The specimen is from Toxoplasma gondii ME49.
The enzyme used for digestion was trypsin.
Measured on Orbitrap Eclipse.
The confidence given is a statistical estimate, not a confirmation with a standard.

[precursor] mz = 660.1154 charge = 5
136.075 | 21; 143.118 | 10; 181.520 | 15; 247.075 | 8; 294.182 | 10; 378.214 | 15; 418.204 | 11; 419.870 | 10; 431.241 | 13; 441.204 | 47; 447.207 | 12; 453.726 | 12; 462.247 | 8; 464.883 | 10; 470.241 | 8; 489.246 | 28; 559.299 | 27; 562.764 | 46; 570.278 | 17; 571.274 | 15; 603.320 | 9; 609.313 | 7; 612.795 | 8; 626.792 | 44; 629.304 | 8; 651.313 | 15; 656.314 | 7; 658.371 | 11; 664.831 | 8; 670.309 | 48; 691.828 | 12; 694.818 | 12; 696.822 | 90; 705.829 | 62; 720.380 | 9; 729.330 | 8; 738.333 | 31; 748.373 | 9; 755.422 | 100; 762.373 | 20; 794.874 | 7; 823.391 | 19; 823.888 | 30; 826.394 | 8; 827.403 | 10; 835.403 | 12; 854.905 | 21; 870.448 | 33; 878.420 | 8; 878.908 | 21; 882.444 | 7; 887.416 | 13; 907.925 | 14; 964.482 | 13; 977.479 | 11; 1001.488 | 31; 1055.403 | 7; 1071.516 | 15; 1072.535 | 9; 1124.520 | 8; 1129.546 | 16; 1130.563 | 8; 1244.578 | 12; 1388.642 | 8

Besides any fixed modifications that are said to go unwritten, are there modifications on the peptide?
Yes. The peptide carries the following: oxidation on M10.

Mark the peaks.
294.182	y2 +FK
431.241	y3 +H
559.299	y5 +GA
658.371	y6 +V
755.422	y7 +P
378.214	y7++
870.448	y8 +D
1001.488	y9 +M
1072.535	y10 +A
1129.546	y11 +G
1244.578	y12 +D
1388.642	y14 +GS
694.818	y14++
738.333	y15++ +S
794.874	y16++ +L
823.391	y17++ +G
887.416	y18++ +Q
470.241	b4
720.380	b6 +LH
835.403	b7 +D
418.204	b7++
453.726	b8++ +A
977.479	b9 +A
489.246	b9++
1124.520	b10 +M(+15.99)
562.764	b10++
626.792	b11++ +Q
670.309	b12++ +S
447.207	b12+++
705.829	b13++ +A
762.373	b14++ +I
826.394	b15++ +Q
854.905	b16++ +G
570.278	b16+++
729.330	y15-H2O++
878.420	y18-H2O++
878.908	y18-NH3++
696.822	b13-H2O++
247.075	internal MD
462.247	internal PVGAH
609.313	internal PVGAHF
823.888	y17++ M+1

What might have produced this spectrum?
SRPELHDAAM(+15.99)QSAIQGLSGSDGAMDPVGAHFK
Confidence in the match: firm, 99%

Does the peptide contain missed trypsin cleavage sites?
Count: 0.

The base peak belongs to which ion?
Identity of m/z 755.422: y7 - the last 7 residues (PVGAHFK), charge 1+.